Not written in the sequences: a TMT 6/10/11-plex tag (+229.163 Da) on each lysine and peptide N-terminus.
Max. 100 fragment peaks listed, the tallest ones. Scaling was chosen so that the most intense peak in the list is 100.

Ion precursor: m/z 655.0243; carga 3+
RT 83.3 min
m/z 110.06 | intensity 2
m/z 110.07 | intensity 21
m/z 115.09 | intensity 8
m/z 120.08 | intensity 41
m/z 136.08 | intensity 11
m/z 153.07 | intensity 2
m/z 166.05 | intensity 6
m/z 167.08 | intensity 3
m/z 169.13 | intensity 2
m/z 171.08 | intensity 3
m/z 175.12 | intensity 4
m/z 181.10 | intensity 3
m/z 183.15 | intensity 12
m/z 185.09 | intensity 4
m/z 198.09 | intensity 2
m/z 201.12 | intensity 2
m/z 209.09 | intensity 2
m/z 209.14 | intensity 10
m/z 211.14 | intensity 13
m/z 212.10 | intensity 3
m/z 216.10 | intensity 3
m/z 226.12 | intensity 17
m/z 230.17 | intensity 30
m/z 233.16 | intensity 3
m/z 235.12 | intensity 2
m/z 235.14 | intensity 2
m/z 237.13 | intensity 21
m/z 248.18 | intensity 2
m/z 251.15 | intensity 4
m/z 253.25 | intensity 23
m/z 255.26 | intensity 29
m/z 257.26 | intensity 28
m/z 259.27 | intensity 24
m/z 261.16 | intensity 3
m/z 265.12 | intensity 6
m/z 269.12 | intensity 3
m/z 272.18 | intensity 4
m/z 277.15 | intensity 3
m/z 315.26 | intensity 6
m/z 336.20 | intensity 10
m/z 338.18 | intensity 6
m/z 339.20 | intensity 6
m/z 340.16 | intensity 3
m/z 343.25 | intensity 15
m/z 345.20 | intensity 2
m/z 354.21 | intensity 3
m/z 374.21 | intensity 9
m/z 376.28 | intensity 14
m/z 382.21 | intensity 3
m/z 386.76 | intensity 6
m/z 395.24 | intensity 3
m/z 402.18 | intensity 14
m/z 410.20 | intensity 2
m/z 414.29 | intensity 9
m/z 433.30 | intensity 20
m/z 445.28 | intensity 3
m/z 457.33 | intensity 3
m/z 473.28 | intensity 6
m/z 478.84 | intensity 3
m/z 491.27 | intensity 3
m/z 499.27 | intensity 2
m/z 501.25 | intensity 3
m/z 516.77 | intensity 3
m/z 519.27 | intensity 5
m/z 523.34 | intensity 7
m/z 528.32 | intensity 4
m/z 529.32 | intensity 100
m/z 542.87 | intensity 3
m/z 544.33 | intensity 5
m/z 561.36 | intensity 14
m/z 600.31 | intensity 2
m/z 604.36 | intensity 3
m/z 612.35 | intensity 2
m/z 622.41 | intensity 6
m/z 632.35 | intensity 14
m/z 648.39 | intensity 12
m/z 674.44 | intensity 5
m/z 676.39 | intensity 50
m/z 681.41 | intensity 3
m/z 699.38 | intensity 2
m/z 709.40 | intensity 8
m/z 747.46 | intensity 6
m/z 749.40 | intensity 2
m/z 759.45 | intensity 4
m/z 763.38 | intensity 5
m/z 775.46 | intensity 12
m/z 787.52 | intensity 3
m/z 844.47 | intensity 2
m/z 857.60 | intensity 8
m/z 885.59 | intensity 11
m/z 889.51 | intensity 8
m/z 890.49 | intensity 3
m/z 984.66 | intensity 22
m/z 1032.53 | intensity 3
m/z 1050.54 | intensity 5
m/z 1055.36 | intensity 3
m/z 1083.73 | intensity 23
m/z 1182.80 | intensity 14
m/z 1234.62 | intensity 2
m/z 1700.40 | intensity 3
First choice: LADFVNTPLYVVHVM[+15.9949] - 0.98
Mods: oxidation on M15
Elemental formula: C89[13C]4H144N19[15N]O24S
Precursor mass error: +1.2 ppm
Neutral mass: 1962.051 Da
Termini: one end was not made by the enzyme
Stretches of unproven order: T7-L9
Labelled peaks:
mz,ion
166.05,y1
265.12,y2
402.18,y3
501.25,y4
600.31,y5
763.38,y6
343.25,b1
414.29,b2
529.32,b3
676.39,b4
775.46,b5
889.51,b6
201.12,y2-CH4SO
338.18,y3-CH4SO
699.38,y6-CH4SO
890.49,b14-H2O++
315.26,a1
648.39,a4
747.46,a5
336.20,int. VVH
374.21,int. PLY
473.28,int. PLYV
499.27,int. YVVH
709.40,int. PLYVVH
110.07,imm(H)
120.08,imm(F)
136.08,imm(Y)
230.17,whole tag

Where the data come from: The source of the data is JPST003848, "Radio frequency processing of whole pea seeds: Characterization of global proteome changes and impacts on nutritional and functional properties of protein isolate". Organism(s): Lathyrus oleraceus subsp. oleraceus. Conditions of this sample: material: seed protein isolate. The protein sample was treated with trypsin for digestion. Instrument = Q Exactive.